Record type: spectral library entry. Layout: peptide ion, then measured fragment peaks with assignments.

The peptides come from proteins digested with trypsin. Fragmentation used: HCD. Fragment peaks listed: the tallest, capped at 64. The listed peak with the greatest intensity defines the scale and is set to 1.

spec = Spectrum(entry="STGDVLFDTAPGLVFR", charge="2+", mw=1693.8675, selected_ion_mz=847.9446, mz=[110.072,120.081,129.103,130.066,130.087,136.076,141.103,143.119,147.114,159.093,169.098,169.134,171.077,171.114,173.129,175.120,181.096,183.150,185.093,185.129,185.166,189.088,197.129,199.109,199.181,201.124,211.145,213.088,213.161,215.140,225.124,226.123,227.102,230.115,243.135,249.125,253.094,254.151,277.120,296.126,300.158,310.215,314.135,347.178,353.220,358.211,361.138,459.264,688.421,693.341,818.419,856.402,860.508,876.440,969.492,975.533,981.483,1079.529,1122.599,1124.589,1128.553,1157.623,1235.686,1265.621], y=[0.46,1.00,0.65,0.06,0.12,0.40,0.08,0.07,0.21,0.17,0.10,0.09,0.06,0.08,0.11,0.30,0.07,0.28,0.10,0.06,0.12,0.10,0.19,0.09,0.07,0.12,0.19,0.09,0.07,0.38,0.29,0.07,0.07,0.07,0.16,0.13,0.14,0.11,0.07,0.19,0.13,0.11,0.14,0.06,0.14,0.16,0.12,0.07,0.18,0.09,0.12,0.11,0.17,0.07,0.06,0.18,0.11,0.09,0.31,0.09,0.23,0.12,0.19,0.08], ann=["","imm F","","","","","","","","","","","b2-H2O","","","y1","","","","","","b2","","","","","","","","","","","","","","","","","","","","","","","","","b4","","y6","","","","y8","","","y9","","","y10","","","","y11",""])
Conf.: 0.99

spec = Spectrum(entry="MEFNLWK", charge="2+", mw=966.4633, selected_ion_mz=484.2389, mz=[110.072,120.081,129.067,129.103,130.067,130.087,136.076,143.119,147.113,159.092,170.064,171.114,175.120,177.103,183.151,185.093,188.075,197.129,199.181,201.124,205.098,215.140,227.177,233.097,233.165,240.136,242.151,243.137,246.157,257.161,258.145,261.092,261.160,262.120,275.172,276.136,284.162,300.171,316.169,318.183,322.713,333.194,354.143,373.151,375.206,384.264,385.259,388.259,391.162,446.280,498.343,501.341,504.253,543.295,560.317,573.343,627.388,672.404,698.458,705.435,707.390,726.451,776.478,836.432], y=[0.07,1.00,0.04,0.44,0.03,0.12,0.09,0.04,0.24,0.19,0.07,0.05,0.16,0.08,0.05,0.06,0.21,0.05,0.06,0.07,0.07,0.12,0.04,0.29,0.17,0.05,0.04,0.03,0.06,0.08,0.11,0.14,0.06,0.20,0.10,0.05,0.05,0.04,0.05,0.09,0.05,0.24,0.04,0.09,0.09,0.05,0.09,0.11,0.10,0.07,0.07,0.08,0.04,0.04,0.07,0.03,0.08,0.04,0.06,0.10,0.16,0.08,0.05,0.11], ann=["","imm F","","y1-H2O","","y1-NH3","","","y1","imm W","","","","","","","","","","","","","","a2","","","","","","","","b2","","","","","","","y2-NH3","","","y2","","internal EFN-H2O","internal FNL","","","","internal EFN","y3","","","","y4-NH3","y4","","","","","","y5","","","y6"])
Conf.: 0.99

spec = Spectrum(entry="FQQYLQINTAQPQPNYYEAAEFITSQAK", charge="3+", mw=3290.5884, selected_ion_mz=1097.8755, mz=[110.072,115.087,120.081,129.103,130.066,130.087,136.076,147.114,155.082,159.092,169.134,175.120,183.150,197.129,198.125,199.182,211.145,212.104,215.140,216.099,226.120,228.137,238.119,256.130,276.135,369.217,375.167,404.195,405.213,433.244,450.218,500.258,534.292,680.341,742.384,759.875,777.365,794.450,808.404,866.422,888.404,906.409,921.484,923.488,994.526,1019.496,1065.563,1100.569,1150.535,1194.601,1263.611,1313.620,1319.641,1331.608,1357.665,1500.713,1505.693,1517.709,1518.738,1701.840,1702.822,1713.825,1714.819,1731.837], y=[0.38,0.32,0.79,0.63,0.42,0.23,0.56,0.36,0.24,0.93,0.51,0.40,0.23,0.33,0.17,0.19,0.20,0.42,0.19,0.16,0.66,0.15,0.22,0.33,0.23,0.23,0.23,0.20,0.17,0.16,0.15,0.25,0.28,0.20,0.16,0.44,1.00,0.21,0.19,0.18,0.25,0.50,0.20,0.21,0.22,0.48,0.26,0.28,0.44,0.26,0.16,0.16,0.18,0.15,0.28,0.22,0.15,0.17,0.90,0.16,0.16,0.20,0.25,0.41], ann=["","","imm F","y1-H2O","","y1-NH3","imm Y","y1","","","","","","","","","","","","","","","","","b2","","internal PNY","b3","internal QYL","y4","","","y5","b5","","","","y7","b6","y15²⁺","","","b7","y8","y9","","y10","","","y11","","","","","y12","","","","","","","y15-H2O","y15-NH3","y15"])
Conf.: 0.99